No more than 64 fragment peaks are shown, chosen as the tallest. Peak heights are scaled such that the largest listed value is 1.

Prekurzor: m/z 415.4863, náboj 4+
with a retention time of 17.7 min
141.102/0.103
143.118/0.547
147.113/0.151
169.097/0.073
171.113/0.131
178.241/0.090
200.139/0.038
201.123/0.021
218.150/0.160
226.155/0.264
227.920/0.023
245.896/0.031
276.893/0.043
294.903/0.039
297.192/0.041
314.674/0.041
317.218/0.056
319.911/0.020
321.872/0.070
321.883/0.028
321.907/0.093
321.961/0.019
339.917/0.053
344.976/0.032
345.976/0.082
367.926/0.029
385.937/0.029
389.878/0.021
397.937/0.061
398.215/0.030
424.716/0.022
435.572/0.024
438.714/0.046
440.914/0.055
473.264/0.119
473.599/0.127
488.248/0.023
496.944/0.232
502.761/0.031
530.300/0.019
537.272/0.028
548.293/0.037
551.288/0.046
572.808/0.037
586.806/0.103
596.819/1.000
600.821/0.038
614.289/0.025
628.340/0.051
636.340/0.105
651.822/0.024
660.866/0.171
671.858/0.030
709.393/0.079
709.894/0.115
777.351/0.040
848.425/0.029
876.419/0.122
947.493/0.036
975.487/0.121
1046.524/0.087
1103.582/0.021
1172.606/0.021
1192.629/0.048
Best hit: AVAPKPSSRGEYVVAK [very high]
Modified residues: none; Formula: C74H123N21O22; Calculated mass: 1657.9152 Da; Mass error: +0.6 ppm; Backbone bonds with an ion: 8 of 15; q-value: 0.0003; Taxon: Homo sapiens; Neutral mass: 1657.916 Da; Order not fixed by the main ion series: A1-V2, S7-V13
Fragment assignments: 141.102 (internal AP-CO); 143.118 (a2); 147.113 (y1); 169.097 (internal AP); 171.113 (b2); 200.139 (y2-H2O); 201.123 (y2-NH3); 218.150 (y2); 226.155 (internal PK); 297.192 (internal APK); 317.218 (y3); 398.215 (y11^3); 440.914 (y12^3); 473.264 (y13^3); 473.599 (y13^3 13C); 496.944 (y14^3); 548.293 (y10^2); 596.819 (y11^2); 614.289 (internal PSSRGE); 660.866 (y12^2); 671.858 (b13^2); 709.393 (y13^2); 709.894 (y13^2 13C); 1192.629 (y11)

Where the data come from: Sample from Homo sapiens. The sample: material: post mortem brain cortex. Protein cleavage by trypsin. Instrument: Orbitrap Fusion Lumos (fragmentation by HCD).